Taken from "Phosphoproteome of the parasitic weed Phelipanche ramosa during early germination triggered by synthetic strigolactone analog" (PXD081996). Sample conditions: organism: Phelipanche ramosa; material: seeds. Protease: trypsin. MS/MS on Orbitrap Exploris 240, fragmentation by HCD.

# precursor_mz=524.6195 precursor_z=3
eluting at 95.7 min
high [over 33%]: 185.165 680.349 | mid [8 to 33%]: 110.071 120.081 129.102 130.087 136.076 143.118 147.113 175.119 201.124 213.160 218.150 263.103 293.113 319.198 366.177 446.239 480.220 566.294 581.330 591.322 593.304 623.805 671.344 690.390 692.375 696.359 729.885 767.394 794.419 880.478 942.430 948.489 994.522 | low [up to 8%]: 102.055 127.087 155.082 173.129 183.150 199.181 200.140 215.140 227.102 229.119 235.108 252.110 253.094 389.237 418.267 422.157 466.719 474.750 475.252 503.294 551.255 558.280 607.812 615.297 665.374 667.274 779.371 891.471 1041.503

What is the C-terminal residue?
Lysine, i.e. K.

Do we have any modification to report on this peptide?
No modifications to list.

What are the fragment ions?
110.071  imm H
129.102  y1-H2O
130.087  y1-NH3
136.076  imm Y
147.113  y1
185.165  a2
200.140  y2-H2O
201.124  y2-NH3
213.160  b2
218.150  y2
229.119  internal-LD
252.110  internal-HN
253.094  internal-DH
319.198  y3
366.177  internal-LDH
418.267  y4
480.220  internal-LDHN
566.294  y10++
581.330  y5
615.297  y11-NH3++
623.805  y11++
671.344  y12-H2O++
680.349  y12++
692.375  b6
696.359  y6
729.885  y13++
767.394  y7
880.478  y8
994.522  y9

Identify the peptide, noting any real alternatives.
LVLDHNIADYVTAK
Posterior probability: 99%